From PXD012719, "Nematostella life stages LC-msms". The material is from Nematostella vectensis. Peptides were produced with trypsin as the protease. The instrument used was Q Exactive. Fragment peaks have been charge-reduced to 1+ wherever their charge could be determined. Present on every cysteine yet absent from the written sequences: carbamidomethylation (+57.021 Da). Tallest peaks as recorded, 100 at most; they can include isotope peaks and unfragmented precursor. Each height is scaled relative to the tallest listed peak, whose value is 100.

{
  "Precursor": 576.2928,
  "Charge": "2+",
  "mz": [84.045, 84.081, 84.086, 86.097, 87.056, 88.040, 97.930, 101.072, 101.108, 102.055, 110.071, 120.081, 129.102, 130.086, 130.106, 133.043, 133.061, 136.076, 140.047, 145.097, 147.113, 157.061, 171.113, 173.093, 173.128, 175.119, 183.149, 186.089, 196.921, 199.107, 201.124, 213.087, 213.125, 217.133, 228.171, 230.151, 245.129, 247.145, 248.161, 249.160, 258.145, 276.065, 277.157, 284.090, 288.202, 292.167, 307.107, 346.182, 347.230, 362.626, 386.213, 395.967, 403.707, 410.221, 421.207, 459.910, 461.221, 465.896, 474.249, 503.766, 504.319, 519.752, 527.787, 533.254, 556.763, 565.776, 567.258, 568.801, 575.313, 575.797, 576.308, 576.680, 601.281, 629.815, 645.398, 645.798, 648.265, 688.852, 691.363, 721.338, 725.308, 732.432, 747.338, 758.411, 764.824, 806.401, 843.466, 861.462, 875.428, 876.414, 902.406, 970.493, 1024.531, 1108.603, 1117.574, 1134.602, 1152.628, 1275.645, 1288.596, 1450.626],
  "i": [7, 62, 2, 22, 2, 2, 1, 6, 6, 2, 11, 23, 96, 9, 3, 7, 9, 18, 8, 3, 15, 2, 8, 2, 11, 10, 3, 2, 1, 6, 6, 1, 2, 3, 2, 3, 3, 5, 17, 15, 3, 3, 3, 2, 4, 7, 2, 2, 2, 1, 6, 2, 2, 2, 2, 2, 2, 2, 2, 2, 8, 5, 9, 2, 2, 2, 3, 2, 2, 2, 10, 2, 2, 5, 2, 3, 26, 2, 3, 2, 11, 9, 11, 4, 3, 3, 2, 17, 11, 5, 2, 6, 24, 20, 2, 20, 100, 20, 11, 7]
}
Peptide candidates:
1. IYKVPCDEK [99%]
Modifications: only the fixed ones; Explained intensity: 39%; Cleavages seen: 6 of 8; From protein: Rab GDP dissociation inhibitor (NEMVEDRAFT_v1g163393, A7RW44); Organism: Nematostella vectensis; Order not fixed by the main ion series: P5-D7
Explained peaks: E-H2O immonium 84.045, K-NH3 immonium 84.081, L/I immonium 86.097, D immonium 88.040, K immonium 101.108, E immonium 102.055, y1-H2O 129.102, y1-NH3 130.086, y1-H2O isotope 130.106, C(cam) immonium 133.043, Y immonium 136.076, y1 147.113, a2 249.160, y2-H2O 258.145, b2 277.157, b4 504.319, y8++ 519.752, y5 648.265, y6 747.338, y7 875.428, b7 876.414